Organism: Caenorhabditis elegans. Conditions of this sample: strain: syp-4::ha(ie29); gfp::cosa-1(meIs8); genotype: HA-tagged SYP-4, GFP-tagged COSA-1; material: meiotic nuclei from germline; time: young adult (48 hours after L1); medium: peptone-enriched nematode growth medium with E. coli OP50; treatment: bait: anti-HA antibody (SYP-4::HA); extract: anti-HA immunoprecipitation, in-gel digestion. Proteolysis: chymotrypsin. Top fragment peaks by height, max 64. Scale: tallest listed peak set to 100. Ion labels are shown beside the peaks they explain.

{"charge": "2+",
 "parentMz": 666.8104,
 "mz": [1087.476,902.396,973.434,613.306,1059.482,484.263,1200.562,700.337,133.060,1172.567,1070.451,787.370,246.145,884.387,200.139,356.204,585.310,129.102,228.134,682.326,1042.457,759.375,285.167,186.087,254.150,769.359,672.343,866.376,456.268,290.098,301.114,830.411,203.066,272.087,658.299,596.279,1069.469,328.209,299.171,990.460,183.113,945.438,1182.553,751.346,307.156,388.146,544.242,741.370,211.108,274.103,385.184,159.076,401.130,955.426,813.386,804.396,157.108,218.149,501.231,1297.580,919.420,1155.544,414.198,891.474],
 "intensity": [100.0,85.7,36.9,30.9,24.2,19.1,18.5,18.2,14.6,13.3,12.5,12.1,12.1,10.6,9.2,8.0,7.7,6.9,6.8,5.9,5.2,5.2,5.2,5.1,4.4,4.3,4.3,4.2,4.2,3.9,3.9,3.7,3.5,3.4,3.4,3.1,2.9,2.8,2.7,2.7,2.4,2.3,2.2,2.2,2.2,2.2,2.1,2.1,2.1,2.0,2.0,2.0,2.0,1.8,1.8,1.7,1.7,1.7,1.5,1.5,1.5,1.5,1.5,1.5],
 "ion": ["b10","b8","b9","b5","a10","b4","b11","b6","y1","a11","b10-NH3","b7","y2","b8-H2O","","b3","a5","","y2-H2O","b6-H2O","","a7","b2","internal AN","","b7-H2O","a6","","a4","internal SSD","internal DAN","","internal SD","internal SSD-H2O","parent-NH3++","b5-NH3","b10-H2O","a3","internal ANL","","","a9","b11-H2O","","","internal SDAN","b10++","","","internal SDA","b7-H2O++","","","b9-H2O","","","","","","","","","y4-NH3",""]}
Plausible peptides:
* RQAQESSDANLN (prob. 99%)
Chemical formula: C51H85N19O23; Mass error: -0.2 ppm; Intensity explained: 89%; Backbone bonds with an ion: 10 of 11; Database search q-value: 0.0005; Protein: Ras GTPase-activating protein-binding protein gtbp-1 (gtbp-1, Q21351); Neutral mass: 1331.606 Da; Order not shown by the fragments: R1-Q2